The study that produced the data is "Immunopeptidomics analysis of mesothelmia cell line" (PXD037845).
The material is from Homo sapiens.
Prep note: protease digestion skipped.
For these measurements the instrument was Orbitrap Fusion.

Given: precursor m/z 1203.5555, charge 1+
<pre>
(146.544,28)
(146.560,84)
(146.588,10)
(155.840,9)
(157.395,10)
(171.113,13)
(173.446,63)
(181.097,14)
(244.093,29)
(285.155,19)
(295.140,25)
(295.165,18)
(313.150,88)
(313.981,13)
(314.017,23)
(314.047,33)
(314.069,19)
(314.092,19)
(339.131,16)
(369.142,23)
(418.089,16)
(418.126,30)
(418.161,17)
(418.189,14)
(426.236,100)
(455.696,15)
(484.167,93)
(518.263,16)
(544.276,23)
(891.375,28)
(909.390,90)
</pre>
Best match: [-17.0265]-QEQDPTNLYI
Match probability: 90%
Also possible: -
PTMs: cyclisation to pyroglutamate on the N-terminus | Formula: C53H78N12O20 | Monoisotopic mass: 1202.5455 Da | Intensity explained: 47% | Bond coverage: 3 of 9 | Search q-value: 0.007
Peak identities:
- y2, 295.165
- b3, 369.142
- b4, 484.167
- b8, 909.390
- b8-H2O, 891.375
- int PTN-H2O, 295.140
- int PTN, 313.150
- int PTNL, 426.236